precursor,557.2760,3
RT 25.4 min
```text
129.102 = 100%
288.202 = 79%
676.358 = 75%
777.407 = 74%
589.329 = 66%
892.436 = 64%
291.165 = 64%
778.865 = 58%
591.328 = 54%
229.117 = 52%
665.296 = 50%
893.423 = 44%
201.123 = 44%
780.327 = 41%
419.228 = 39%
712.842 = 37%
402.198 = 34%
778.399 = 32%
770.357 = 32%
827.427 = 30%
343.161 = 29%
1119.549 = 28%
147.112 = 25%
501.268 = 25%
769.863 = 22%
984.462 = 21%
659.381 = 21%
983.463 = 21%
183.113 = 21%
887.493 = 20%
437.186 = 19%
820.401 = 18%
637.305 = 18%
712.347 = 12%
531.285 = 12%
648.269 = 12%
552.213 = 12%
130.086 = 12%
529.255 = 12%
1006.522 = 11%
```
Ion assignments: {"147.112": "y1 +K", "291.165": "y3 +GS", "419.228": "y4 +Q", "589.329": "y6 +GI", "676.358": "y7 +S", "777.407": "y8 +T", "892.436": "y9 +D", "1119.549": "y11 +NI", "778.865": "y15^2+", "229.117": "b2 +ID", "665.296": "b6", "129.102": "y1-18", "130.086": "y1-17", "402.198": "y4-17", "712.347": "y14-18^2+", "712.842": "y14-17^2+", "769.863": "y15-18^2+", "770.357": "y15-17^2+", "648.269": "b6-17", "201.123": "a2", "637.305": "a6", "343.161": "int. NID", "437.186": "int. QGHN"}
Interpretation: IDQGHNIDTSGIQGSK
Match confidence: confident
Other possibilities: none close
PTMs: none | Chemical formula: C68H112N22O27 | Explained intensity: 67% | Source protein: Ras-related protein Rab-1A (100114465, A0A7M7GC71) | Location: 192-207 | Neutral mass: 1668.806 Da | Order not shown by the fragments: Q3-H5, G11-I12, G14-S15

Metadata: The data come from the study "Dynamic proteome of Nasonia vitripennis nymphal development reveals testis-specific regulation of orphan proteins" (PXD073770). Taxonomy: Nasonia vitripennis. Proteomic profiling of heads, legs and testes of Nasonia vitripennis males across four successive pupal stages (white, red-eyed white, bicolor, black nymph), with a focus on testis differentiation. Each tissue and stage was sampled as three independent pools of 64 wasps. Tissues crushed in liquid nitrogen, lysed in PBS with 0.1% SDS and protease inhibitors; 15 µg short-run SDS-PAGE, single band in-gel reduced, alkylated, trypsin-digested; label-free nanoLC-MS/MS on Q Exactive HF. Protease: trypsin. Mass spectrometer: Q Exactive HF.